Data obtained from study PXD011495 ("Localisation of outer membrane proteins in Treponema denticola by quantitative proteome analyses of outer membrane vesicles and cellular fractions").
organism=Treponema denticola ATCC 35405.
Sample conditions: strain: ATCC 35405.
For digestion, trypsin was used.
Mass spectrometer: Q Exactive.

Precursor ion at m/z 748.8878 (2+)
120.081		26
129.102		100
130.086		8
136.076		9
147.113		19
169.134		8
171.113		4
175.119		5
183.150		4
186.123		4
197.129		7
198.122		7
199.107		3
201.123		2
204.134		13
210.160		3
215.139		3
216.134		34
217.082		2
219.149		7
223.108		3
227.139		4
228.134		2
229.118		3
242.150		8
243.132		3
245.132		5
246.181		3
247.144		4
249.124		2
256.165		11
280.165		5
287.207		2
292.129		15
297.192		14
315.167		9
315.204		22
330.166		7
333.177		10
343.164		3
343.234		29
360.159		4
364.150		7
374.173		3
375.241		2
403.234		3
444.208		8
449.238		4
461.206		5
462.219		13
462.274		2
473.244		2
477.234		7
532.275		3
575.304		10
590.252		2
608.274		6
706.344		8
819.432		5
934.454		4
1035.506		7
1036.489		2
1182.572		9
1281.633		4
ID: SKVFTDLMIEEGK (confidence 99%)
Chemical formula: C66H109N15O22S
Monoisotopic mass: 1495.7592 Da
Explained intensity: 75%
Cleavages seen: 11 of 12
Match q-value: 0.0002
Protein: Uncharacterized protein (TDE_2492, Q73JU3)
Species: Treponema denticola
Measured neutral mass: 1495.761 Da
Stretches of unproven order: S1-K2
Fragment assignments:
120.081		26 [Imm-F]
129.102		100 [y1-H2O]
130.086		8 [y1-NH3]
136.076		9 [?]
147.113		19 [y1]
169.134		8 [?]
171.113		4 [?]
175.119		5 [?]
183.150		4 [?]
186.123		4 [y2-H2O]
197.129		7 [?]
198.122		7 [b2-H2O]
199.107		3 [b2-NH3]
201.123		2 [int DL-CO]
204.134		13 [y2]
210.160		3 [?]
215.139		3 [int IE-CO]
216.134		34 [b2]
217.082		2 [int TD]
219.149		7 [int VF-CO]
223.108		3 [?]
227.139		4 [?]
228.134		2 [?]
229.118		3 [int DL]
242.150		8 [?]
243.132		3 [int IE]
245.132		5 [int LM]
246.181		3 [?]
247.144		4 [int VF]
249.124		2 [int FT]
256.165		11 [?]
280.165		5 [?]
287.207		2 [a3]
292.129		15 [?]
297.192		14 [b3-H2O]
315.167		9 [y3-H2O]
315.204		22 [b3]
330.166		7 [int TDL]
333.177		10 [y3]
343.164		3 [?]
343.234		29 [?]
360.159		4 [int DLM]
364.150		7 [int FTD]
374.173		3 [int MIE]
375.241		2 [int KVF]
403.234		3 [?]
444.208		8 [y4-H2O]
449.238		4 [?]
461.206		5 [int TDLM]
462.219		13 [y4]
462.274		2 [b4]
473.244		2 [int DLMI]
477.234		7 [int FTDL]
532.275		3 [?]
575.304		10 [y5]
590.252		2 [?]
608.274		6 [?]
706.344		8 [y6]
819.432		5 [y7]
934.454		4 [y8]
1035.506		7 [y9]
1036.489		2 [?]
1182.572		9 [y10]
1281.633		4 [y11]